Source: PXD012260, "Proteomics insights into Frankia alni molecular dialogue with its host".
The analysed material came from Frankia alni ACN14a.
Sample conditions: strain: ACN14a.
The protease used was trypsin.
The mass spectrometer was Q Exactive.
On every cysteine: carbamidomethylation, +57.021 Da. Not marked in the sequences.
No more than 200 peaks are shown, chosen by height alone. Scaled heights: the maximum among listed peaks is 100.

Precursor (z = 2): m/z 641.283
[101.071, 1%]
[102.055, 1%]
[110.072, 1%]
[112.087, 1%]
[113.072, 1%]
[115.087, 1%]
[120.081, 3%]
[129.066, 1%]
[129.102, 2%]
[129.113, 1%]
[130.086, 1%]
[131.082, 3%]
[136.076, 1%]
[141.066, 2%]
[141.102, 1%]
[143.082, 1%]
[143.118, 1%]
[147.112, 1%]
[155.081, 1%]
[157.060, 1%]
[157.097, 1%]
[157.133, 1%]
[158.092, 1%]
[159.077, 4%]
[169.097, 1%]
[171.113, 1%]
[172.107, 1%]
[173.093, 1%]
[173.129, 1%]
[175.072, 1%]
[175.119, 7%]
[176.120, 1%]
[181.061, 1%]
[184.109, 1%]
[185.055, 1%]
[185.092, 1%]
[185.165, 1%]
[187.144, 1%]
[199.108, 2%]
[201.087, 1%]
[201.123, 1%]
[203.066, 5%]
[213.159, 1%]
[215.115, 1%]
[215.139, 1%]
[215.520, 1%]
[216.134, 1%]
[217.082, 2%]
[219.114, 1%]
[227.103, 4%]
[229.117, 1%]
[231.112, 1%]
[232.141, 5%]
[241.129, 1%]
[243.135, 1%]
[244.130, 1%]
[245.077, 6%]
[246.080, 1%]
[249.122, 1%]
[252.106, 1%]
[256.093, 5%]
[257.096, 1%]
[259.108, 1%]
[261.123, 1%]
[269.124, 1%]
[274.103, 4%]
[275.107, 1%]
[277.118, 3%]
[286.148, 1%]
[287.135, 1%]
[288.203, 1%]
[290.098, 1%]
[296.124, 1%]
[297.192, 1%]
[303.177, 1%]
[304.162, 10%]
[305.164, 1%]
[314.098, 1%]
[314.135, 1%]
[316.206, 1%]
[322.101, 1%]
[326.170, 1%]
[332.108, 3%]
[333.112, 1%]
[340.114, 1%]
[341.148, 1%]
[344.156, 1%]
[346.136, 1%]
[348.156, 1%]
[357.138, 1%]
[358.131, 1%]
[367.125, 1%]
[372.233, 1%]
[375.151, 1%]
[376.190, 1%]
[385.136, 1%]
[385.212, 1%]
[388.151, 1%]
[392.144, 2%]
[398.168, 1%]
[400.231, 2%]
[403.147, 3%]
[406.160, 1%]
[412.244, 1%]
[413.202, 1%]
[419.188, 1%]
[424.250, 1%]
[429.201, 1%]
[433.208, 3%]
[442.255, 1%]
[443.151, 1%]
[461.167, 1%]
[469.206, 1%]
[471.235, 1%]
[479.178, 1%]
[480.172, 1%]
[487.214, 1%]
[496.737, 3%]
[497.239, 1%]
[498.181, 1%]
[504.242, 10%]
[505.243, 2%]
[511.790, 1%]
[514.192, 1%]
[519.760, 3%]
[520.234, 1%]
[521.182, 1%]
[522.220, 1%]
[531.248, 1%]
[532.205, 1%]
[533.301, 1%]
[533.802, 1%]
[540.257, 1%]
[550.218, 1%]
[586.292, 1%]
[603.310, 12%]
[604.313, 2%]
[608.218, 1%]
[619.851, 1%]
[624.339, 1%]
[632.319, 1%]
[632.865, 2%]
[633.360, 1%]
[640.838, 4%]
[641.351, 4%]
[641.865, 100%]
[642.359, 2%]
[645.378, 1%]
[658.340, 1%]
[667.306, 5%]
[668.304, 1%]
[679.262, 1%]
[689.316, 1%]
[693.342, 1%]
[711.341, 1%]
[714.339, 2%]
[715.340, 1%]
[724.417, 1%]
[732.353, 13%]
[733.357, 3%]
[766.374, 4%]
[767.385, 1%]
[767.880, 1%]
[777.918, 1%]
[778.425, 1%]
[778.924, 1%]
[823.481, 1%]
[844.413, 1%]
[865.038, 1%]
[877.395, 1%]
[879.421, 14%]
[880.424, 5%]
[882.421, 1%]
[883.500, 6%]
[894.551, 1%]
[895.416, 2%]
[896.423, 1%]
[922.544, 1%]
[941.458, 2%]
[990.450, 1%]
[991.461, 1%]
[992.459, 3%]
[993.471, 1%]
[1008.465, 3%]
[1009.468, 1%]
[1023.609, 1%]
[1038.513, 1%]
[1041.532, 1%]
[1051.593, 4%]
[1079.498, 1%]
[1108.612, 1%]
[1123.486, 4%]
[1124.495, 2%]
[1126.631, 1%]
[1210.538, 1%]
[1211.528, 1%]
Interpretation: ASDEFEVAEER
P(correct): 99%
Modified residues: none
Calculated mass: 1280.5521 Da
Bonds covered: 9 of 10
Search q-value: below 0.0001
Measured neutral mass: 1280.551 Da
Stretches of unproven order: A1-S2
Annotation:
102.06  imm. E
112.09  imm. R-NH3
120.08  imm. F
129.11  imm. R
131.08  a2
141.07  b2-H2O
143.12  int(VA-CO)
158.09  y1-NH3
159.08  b2
171.11  int(VA)
173.09  int(AE-CO)
175.07  int(SD-CO)
175.12  y1
176.12  y1 isotope
185.06  int(SD-H2O)
201.09  int(AE)
201.12  int(EV-CO)
203.07  int(SD)
217.08  int(DE-CO)
229.12  int(EV)
245.08  int(DE)
246.08  int(DE) isotope
249.12  int(EF-CO)
256.09  b3-H2O
257.10  b3-H2O isotope
259.11  int(EF-H2O)
274.10  b3
275.11  b3 isotope
277.12  int(EF)
286.15  y2-H2O
287.14  y2-NH3
304.16  y2
305.16  y2 isotope
314.10  int(SDE-H2O)
332.11  int(SDE)
333.11  int(SDE) isotope
375.15  a4
376.19  int(FEV)
385.14  b4-H2O
388.15  int(EFE-H2O)
392.14  int(DEF)
403.15  b4
406.16  int(EFE)
429.20  int(EVAE)
433.21  y3
479.18  int(SDEF)
487.21  y4-NH3
504.24  y4
505.24  y4 isotope
522.22  a5
532.21  b5-H2O
550.22  b5
603.31  y5
604.31  y5 isotope
679.26  b6
714.34  y6-H2O
715.34  y6-H2O isotope
732.35  y6
733.36  y6 isotope
879.42  y7
880.42  y7 isotope
990.45  y8-H2O
991.46  y8-H2O isotope
1008.47  y8
1009.47  y8 isotope
1123.49  y9
1124.50  y9 isotope